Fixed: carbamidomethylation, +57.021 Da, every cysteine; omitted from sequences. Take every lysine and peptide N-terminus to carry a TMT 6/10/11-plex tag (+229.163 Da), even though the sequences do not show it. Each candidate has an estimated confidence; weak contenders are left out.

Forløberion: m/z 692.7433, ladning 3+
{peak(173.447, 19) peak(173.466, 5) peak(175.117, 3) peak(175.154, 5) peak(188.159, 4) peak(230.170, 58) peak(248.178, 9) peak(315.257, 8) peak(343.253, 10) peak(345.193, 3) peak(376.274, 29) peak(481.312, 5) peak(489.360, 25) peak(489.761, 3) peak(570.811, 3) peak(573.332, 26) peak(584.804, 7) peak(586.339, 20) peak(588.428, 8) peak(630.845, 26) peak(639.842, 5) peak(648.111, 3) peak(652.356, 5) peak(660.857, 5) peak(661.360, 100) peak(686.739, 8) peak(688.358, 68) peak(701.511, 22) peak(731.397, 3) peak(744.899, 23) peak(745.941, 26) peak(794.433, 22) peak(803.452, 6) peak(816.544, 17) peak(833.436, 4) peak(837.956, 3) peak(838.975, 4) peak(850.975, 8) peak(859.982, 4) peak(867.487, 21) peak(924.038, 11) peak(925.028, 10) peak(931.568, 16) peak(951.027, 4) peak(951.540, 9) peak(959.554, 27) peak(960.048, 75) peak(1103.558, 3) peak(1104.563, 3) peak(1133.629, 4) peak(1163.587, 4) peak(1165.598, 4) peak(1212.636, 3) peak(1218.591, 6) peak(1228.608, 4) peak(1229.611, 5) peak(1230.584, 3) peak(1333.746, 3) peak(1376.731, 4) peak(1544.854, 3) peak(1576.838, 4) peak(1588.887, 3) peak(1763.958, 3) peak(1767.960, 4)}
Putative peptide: IGADKSDDDLVIK (99%)
PTMs: only the fixed ones
Formula: C83[13C]12H161N18[15N]3O29
Calculated mass: 2075.2083 Da
Explained intensity: 54%
Fragment matches:
688.358 b9 2+
230.170 cleaved tag
376.274 y1
745.941 y9 2+
573.332 b7 2+
630.845 b8 2+
489.360 y2
744.899 b10 2+
794.433 b11 2+
701.511 y4
867.487 y12 2+
586.339 b4
816.544 y5
931.568 y6
343.253 b1
850.975 b12 2+
315.257 a1
588.428 y3
686.739 precursor-H2O 3+
803.452 y10 2+
1133.629 y8
838.975 y11 2+
1588.887 y10-NH3

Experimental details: Material from Arabidopsis thaliana was analysed. Experimental condition: material: seedling. The protein sample was treated with trypsin for digestion. Fragmentation was carried out by HCD, with Q Exactive as the instrument.